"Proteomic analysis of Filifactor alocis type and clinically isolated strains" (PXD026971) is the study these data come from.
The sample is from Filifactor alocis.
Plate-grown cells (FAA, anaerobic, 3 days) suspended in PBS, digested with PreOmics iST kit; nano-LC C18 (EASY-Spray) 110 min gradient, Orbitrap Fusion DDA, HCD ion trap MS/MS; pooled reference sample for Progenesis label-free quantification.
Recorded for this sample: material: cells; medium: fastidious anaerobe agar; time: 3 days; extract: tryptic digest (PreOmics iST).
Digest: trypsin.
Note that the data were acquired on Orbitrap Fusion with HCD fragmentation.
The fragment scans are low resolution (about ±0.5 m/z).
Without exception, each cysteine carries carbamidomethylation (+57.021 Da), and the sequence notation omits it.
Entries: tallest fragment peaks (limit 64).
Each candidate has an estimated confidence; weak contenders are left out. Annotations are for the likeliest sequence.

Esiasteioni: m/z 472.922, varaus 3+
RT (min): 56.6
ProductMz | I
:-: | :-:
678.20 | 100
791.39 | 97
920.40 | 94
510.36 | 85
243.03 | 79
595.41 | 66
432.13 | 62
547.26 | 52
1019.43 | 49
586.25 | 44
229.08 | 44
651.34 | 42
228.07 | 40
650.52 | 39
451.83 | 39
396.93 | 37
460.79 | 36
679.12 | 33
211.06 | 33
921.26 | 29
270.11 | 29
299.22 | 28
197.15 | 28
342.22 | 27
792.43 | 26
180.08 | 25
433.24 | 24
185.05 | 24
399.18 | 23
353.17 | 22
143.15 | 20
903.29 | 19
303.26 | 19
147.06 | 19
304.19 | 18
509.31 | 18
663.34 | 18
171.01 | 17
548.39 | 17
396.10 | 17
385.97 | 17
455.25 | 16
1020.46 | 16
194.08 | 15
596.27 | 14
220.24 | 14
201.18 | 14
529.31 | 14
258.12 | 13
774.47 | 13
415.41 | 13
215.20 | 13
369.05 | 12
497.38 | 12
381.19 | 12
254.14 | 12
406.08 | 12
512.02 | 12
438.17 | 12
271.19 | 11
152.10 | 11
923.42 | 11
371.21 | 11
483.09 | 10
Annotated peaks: y1 = 147.06, y2 = 303.26, y2^2+ = 152.10, y3 = 432.13, y4 = 547.26, y5 = 678.20, y6 = 791.39, y6^2+ = 396.10, y7 = 920.40, y7^2+ = 460.79, y8 = 1019.43, y8^2+ = 510.36, y10^2+ = 595.41, b2 = 228.07, b5 = 497.38, b2-17 = 211.06, b4-17 = 381.19, y3 M+1 = 433.24, y4 M+1 = 548.39, y5 M+1 = 679.12, y6 M+1 = 792.43, y7 M+1 = 921.26, y8 M+1 = 1020.46
Call: VQGLVEIMDERK
Conf.: almost certain
Molecular formula: C60H105N17O20S | Bond coverage: 9 of 11 | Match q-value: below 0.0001 | Protein match: R-phenyllactate dehydratase, medium subunit (fldB, D6GTN5) | Organism: Filifactor alocis | Precursor neutral mass: 1415.744 Da